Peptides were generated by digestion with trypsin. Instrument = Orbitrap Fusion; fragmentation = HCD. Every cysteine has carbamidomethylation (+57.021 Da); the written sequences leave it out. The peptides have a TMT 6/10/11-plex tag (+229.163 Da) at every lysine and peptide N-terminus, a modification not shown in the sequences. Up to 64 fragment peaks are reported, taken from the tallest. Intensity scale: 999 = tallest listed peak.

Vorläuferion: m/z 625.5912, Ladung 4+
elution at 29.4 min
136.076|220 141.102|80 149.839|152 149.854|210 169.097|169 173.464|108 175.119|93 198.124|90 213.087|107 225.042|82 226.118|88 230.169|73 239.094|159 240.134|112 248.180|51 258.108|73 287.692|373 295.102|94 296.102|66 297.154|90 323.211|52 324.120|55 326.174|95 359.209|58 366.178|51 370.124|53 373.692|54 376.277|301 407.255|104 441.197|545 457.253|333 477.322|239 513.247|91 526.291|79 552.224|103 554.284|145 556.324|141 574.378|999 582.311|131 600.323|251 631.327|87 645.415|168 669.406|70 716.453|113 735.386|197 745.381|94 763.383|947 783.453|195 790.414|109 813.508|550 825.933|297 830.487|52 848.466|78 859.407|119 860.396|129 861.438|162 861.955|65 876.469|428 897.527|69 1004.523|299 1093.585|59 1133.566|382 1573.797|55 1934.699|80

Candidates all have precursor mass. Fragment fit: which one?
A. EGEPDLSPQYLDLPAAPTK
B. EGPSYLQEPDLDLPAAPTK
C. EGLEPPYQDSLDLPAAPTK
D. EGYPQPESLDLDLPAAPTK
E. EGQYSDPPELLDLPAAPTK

Answer: B

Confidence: 99%
Fragment assignments: imm Y (136.076), PA-CO internal (141.102), PA internal (169.097), PD internal (213.087), tag ion (230.169), PAA internal (240.134), QE internal (258.108), y3(2+) (287.692), y4(2+) (323.211), PDL internal (326.174), b1 (359.209), y1 (376.277), y6(2+) (407.255), PDLD internal (441.197), y2 (477.322), PDLDL internal (554.284), y3 (574.378), b4-H2O (582.311), b4 (600.323), y4 (645.415), y5 (716.453), a5 (735.386), b5-H2O (745.381), b5 (763.383), y6 (813.508), b6 (876.469), b7 (1004.523), b8 (1133.566)